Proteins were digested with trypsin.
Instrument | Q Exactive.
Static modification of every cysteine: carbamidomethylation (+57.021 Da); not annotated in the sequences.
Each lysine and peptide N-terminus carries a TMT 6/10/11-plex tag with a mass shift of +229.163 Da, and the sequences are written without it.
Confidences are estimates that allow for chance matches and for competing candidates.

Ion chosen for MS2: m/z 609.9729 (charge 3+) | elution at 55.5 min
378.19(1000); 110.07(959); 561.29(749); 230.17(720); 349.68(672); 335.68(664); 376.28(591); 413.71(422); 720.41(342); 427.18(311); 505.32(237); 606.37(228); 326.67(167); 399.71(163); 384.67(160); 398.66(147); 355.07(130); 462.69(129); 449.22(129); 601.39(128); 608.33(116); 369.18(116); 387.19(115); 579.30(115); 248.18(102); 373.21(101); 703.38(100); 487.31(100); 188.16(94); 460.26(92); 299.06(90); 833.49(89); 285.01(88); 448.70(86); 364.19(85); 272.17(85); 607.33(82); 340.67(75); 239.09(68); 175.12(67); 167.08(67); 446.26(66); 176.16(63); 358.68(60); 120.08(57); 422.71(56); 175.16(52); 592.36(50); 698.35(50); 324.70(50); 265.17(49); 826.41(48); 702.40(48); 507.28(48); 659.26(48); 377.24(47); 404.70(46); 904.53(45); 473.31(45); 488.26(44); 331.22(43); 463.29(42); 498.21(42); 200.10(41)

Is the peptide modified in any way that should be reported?
Yes, the peptide bears phosphorylation on S2.

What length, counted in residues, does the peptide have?
12 residues long.

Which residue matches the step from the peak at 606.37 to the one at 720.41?
Observed 114.04, residue mass 114.04, matched to asparagine (N).

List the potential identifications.
FS(+79.97)DHGAALNTEK - 0.99

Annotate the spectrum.
110.07	immonium H
120.08	immonium F
200.10	int. GAA
230.17	tag ion
349.68	b4-H3PO4²⁺
376.28	y1
377.24	b1
378.19	b5-H3PO4²⁺
398.66	b4²⁺
413.71	b6-H3PO4²⁺
427.18	b5²⁺
446.26	b2-H3PO4
449.22	b7-H3PO4²⁺
462.69	b6²⁺
487.31	y2-H2O
498.21	b7²⁺
505.32	y2
561.29	b3-H3PO4
606.37	y3
659.26	b3
698.35	b4-H3PO4
702.40	y4-H2O
703.38	y4-NH3
720.41	y4
826.41	b6-H3PO4
833.49	y5
904.53	y6

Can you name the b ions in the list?
b1, b3, b4, b5, b6 and b7.

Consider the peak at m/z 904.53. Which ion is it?
m/z: 904.53 | Ion: y6 | Description: the last 6 residues (ALNTEK), charge 1+